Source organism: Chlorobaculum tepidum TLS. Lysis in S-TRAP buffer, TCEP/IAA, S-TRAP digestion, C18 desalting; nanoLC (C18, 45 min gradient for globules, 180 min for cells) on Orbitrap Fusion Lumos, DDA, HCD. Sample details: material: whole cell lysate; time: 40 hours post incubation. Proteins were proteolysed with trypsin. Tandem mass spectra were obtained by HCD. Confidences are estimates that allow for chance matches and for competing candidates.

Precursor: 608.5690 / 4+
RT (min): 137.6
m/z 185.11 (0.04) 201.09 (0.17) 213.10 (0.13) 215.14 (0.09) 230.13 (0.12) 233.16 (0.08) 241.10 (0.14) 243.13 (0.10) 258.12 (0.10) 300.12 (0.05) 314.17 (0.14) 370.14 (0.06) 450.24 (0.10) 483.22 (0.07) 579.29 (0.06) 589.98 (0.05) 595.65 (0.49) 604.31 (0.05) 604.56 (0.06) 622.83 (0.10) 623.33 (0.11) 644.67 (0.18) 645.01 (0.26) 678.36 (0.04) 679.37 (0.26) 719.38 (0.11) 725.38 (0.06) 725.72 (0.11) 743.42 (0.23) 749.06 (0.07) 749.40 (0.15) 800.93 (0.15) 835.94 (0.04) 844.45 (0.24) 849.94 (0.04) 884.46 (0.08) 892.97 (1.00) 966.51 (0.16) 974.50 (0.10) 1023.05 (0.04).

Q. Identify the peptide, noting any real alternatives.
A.
1) WAELFPSDKLNRPAQVEAGFR	99%

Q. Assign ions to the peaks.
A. int(AE) 201.09, int(EL-28) 215.14, a2 230.13, int(EL) 243.13, b2 258.12, int(PSD) 300.12, int(AEL) 314.17, y4 450.24, y5 579.29, y16^3 595.65, prec-17^4 604.31, prec-17^4 iso1 604.56, y11^2 622.83, y11^2 iso1 623.33, y17^3 644.67, y17^3 iso1 645.01, y6 678.36, y12^2 679.37, y19^3 725.38, y19^3 iso1 725.72, y13^2 743.42, y20^3 749.06, y20^3 iso1 749.40, y14^2 800.93, y15^2 844.45, y16-17^2 884.46, y16^2 892.97, y17^2 966.51, y9 974.50, y18^2 1023.05